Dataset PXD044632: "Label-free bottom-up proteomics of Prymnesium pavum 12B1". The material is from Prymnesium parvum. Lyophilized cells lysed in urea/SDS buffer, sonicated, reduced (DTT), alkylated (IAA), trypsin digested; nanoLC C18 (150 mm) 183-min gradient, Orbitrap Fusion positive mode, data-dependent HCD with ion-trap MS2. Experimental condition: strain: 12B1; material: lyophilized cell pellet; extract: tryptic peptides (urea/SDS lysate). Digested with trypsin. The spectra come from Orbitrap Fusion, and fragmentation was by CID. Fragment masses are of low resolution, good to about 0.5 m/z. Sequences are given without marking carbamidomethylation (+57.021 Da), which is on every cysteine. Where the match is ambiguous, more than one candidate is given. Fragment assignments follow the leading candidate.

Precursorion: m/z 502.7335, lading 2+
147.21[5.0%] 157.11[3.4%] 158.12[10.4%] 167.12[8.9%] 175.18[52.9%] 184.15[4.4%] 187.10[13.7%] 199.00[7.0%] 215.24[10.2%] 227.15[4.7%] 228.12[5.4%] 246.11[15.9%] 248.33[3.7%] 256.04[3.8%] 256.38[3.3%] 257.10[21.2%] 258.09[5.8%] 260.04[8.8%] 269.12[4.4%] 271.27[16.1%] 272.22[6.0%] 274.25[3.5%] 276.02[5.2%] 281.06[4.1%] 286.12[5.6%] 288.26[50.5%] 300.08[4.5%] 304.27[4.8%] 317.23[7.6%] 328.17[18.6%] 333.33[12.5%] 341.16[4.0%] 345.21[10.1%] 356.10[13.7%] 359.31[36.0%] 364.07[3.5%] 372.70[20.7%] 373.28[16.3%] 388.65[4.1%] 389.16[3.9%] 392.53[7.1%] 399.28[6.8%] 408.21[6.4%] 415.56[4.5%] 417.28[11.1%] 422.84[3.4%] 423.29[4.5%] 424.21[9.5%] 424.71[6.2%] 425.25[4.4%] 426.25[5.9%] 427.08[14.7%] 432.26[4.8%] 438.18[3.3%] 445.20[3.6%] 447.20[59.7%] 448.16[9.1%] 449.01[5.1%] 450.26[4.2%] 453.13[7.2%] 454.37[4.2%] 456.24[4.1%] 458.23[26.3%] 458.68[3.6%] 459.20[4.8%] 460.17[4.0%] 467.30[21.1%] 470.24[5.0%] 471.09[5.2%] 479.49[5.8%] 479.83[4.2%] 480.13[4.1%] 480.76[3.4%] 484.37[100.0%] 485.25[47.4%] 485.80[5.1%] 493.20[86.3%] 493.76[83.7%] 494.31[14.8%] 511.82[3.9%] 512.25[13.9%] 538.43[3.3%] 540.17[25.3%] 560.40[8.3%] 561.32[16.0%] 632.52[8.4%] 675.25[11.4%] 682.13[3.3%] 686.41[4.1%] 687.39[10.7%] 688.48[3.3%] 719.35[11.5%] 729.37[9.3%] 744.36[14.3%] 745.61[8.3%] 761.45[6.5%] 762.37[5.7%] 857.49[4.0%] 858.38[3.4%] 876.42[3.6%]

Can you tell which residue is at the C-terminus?
Arginine, written R.

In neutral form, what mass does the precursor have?
The value is 1003.452 Da, the product of (m/z − 1.00728) and 2.

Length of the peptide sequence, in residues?
Number of residues: 10.

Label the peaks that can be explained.
175.18 y1 | 246.11 y2 | 317.23 y3 | 432.26 y4 | 561.32 y5 | 632.52 y6 | 719.35 y7 | 286.12 b3 | 373.28 b4 | 158.12 y1-NH3 | 426.25 b5-H2O | 345.21 a4 | 493.76 p-H2O²⁺

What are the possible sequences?
VGESAEDAAR (99%)

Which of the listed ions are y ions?
y1, y2, y3, y4, y5, y6 and y7.

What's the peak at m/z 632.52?
Assignment for m/z 632.52: y6, i.e. the last 6 residues (AEDAAR), charge 1+.

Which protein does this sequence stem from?
Nudix hydrolase domain-containing protein (AB1Y20_007628, A0AB34IY48), residues 101 to 110.